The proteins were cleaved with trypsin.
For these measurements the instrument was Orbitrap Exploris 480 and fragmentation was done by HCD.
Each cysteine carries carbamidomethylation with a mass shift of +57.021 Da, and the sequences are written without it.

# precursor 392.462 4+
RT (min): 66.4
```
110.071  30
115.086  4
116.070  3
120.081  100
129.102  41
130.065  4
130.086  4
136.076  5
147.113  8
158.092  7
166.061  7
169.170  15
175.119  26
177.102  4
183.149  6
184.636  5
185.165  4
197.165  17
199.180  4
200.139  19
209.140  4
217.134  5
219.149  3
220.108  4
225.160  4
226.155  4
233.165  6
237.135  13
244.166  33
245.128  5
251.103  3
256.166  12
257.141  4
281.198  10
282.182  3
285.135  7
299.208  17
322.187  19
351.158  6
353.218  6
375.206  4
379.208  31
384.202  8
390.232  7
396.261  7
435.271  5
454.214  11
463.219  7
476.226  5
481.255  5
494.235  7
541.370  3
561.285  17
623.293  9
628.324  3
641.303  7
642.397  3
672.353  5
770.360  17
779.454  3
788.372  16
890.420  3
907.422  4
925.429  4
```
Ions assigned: 110.07 is H immonium | 120.08 is F immonium | 158.09 is y1-17 | 175.12 is y1 | 200.14 is b2 | 209.14 is internal VH-28 | 217.13 is internal PF-28 | 237.14 is internal VH | 245.13 is internal PF | 257.14 is internal HF-28 | 281.20 is b3-18 | 282.18 is b3-17 | 285.14 is internal HF | 299.21 is b3 | 322.19 is y2 | 379.21 is y3 | 384.20 is internal FVH | 390.23 is b7^2+ | 396.26 is b4 | 454.21 is y7-18^2+ | 463.22 is y7^2+ | 476.23 is y4-18 | 481.26 is internal PFVH | 494.24 is y4 | 623.29 is y5-18 | 628.32 is internal PFVHF | 641.30 is y5 | 642.40 is b6 | 770.36 is y6-18 | 779.45 is b7 | 788.37 is y6 | 907.42 is y7-18 | 925.43 is y7
Plausible peptides:
1) AKVPFVHFFDGFR, very strong
PTMs: none | Theoretical neutral mass: 1565.8143 Da | Matched intensity: 63% | Cleavages seen: 10 of 12 | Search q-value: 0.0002 | Neutral mass: 1565.819 Da | Order not shown by the fragments: A1-K2, F5-V6